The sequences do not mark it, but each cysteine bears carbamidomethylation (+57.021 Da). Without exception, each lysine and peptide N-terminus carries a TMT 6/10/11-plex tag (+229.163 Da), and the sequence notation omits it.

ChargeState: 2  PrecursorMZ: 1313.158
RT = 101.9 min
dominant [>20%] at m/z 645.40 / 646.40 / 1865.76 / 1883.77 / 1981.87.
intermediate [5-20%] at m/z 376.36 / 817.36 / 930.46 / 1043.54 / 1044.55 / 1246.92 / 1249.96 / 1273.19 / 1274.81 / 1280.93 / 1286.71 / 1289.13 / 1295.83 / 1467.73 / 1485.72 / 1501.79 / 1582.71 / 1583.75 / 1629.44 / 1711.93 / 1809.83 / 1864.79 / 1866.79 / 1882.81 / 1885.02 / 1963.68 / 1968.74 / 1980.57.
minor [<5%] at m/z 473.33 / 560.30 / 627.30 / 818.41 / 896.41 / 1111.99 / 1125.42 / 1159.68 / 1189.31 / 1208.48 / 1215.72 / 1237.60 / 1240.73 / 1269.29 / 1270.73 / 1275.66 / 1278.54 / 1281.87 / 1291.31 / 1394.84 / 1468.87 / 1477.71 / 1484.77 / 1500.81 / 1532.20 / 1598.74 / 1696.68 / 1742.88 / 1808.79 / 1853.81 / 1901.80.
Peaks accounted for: {"560.30": "b4-H3PO4", "627.30": "y4-H2O", "645.40": "y4", "646.40": "y4 13C", "817.36": "y6", "818.41": "y6 13C", "930.46": "y7", "1043.54": "y8", "1044.55": "y8 13C", "1125.42": "b8", "1208.48": "b9-H2O", "1286.71": "y10", "1467.73": "b11", "1468.87": "b11 13C", "1484.77": "b12-H3PO4", "1485.72": "b12-H3PO4 13C", "1500.81": "y12", "1582.71": "b12", "1808.79": "b14", "1853.81": "y15-NH3", "1865.76": "b15", "1866.79": "b15 13C", "1882.81": "b16-H3PO4", "1980.57": "b16"}
Peptide matches:
* SSS(+79.97)SPELQTLQDILGDPGDK: 30%
* SSSS(+79.97)PELQTLQDILGDPGDK: 25%
* SS(+79.97)SSPELQTLQDILGDPGDK: 20%
* S(+79.97)SSSPELQTLQDILGDPGDK: 20%
Too few site-determining ions to place the modification firmly.

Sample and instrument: Species of origin: Homo sapiens. The study examines how short (3 h) amino acid withdrawal remodels the phosphoproteome of cytosolic and nuclear fractions of HEK293T cells. Fractionated samples from fed and starved cells were combined by TMT labelling, enriched for phosphopeptides and split into high-pH fractions. Recorded for this sample: strain: HEK293T; material: cells; extract: phosphopeptide enrichment (Fe-NTA); fraction: 6. The sample was digested using trypsin. Data were collected with CID fragmentation on Orbitrap Fusion Lumos. The fragment scans are low resolution (about ±0.5 m/z).